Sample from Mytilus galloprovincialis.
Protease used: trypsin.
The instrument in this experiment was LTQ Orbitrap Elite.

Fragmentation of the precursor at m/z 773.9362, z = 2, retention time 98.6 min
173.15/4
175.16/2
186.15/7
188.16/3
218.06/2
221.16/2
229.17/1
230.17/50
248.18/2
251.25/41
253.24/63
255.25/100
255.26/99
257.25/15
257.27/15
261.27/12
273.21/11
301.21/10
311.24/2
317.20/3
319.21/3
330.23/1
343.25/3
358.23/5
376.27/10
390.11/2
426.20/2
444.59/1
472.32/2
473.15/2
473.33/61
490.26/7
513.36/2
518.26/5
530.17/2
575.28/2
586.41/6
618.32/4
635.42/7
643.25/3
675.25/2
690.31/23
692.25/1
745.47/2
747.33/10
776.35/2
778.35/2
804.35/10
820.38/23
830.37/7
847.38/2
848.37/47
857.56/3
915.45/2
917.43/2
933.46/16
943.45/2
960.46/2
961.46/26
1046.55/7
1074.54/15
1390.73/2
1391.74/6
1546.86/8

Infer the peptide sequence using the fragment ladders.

The precursor at m/z 773.9362 with charge 2+ has a neutral mass of 1545.858 Da.

We read the y series from the C-terminus, starting from water plus a proton (19.018):
y1 376.27: +357.25 = K(+229.16)
y2 473.33: +97.06 = P
y3 586.41: +113.08 = L/I
y? 857.56: +271.15 = a gap (residues unknown)
End of the y ladder to MH+: 689.31 = a gap (residues unknown)

Beginning at a proton (1.007), read the b ions from the N-terminus:
b1 301.21: +300.20 = A with the terminal +229.16
b2 358.23: +57.02 = G
b3 518.26: +160.03 = C(+57.02)
b4 575.28: +57.02 = G
b5 690.31: +115.03 = D
b6 747.33: +57.02 = G
b7 848.37: +101.04 = T
b8 961.46: +113.09 = L/I
b9 1074.54: +113.08 = L/I
From the last b ion up to MH+ less water: 454.31 = a gap consistent with K(+229.16) + P

The peptide that matches is [TMT6plex]-AGC[Carbamidomethyl]GDGTIIPK[TMT6plex], with a calculated mass of 1545.859 Da. The masses do not tell L from I, so that choice is not read from the ladders.

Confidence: confident
Fragment ions: 376.27 = y1 | 473.33 = y2 | 586.41 = y3 | 857.56 = y6 | 301.21 = b1 | 358.23 = b2 | 518.26 = b3 | 575.28 = b4 | 690.31 = b5 | 747.33 = b6 | 848.37 = b7 | 961.46 = b8 | 1074.54 = b9 | 830.37 = b7-H2O | 943.45 = b8-H2O | 273.21 = a1 | 330.23 = a2 | 490.26 = a3 | 820.38 = a7 | 933.46 = a8 | 1046.55 = a9 | 1546.86 = p | 390.11 = internal GC[Carbamidomethyl]GD | 230.17 = cleaved tag